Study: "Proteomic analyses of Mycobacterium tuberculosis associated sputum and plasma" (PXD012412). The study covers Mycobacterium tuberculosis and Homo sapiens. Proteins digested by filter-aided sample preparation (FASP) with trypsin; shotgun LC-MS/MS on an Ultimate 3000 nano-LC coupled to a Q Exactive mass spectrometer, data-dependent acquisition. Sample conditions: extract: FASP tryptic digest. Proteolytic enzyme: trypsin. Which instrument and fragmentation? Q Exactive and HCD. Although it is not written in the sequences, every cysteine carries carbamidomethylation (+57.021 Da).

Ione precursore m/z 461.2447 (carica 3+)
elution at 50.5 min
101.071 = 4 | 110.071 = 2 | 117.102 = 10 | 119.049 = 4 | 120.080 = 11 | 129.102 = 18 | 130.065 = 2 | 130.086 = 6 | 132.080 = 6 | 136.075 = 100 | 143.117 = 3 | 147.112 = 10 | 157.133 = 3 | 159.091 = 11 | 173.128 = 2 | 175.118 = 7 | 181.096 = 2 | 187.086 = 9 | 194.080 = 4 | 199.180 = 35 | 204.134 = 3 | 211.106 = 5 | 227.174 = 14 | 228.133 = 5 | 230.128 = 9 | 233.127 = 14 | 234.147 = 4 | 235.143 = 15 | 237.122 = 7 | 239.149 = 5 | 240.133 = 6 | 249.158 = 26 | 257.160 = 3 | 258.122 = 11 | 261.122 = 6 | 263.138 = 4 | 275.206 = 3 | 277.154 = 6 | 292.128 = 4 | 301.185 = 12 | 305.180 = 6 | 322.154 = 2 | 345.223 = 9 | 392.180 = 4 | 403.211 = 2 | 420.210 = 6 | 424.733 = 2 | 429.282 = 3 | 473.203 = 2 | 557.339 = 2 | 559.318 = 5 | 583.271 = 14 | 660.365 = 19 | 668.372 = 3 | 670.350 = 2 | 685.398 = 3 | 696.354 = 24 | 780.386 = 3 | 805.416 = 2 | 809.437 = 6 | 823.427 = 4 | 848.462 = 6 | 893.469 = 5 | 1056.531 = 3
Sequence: YLAWYQQKPGK - 99%
PTMs: none
Molecular formula: C67H96N16O16
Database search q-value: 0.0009
Fragment annotation:
immonium Y 136.075
a2 249.158
y1-H2O 129.102
y3 301.185
immonium W 159.091
y1 147.112
b2 277.154
y7 848.462
y1-NH3 130.086
immonium Q 101.071
y2 204.134
y6-NH3 668.372
y4 429.282
y6 685.398
y5 557.339
y7^2+ 424.733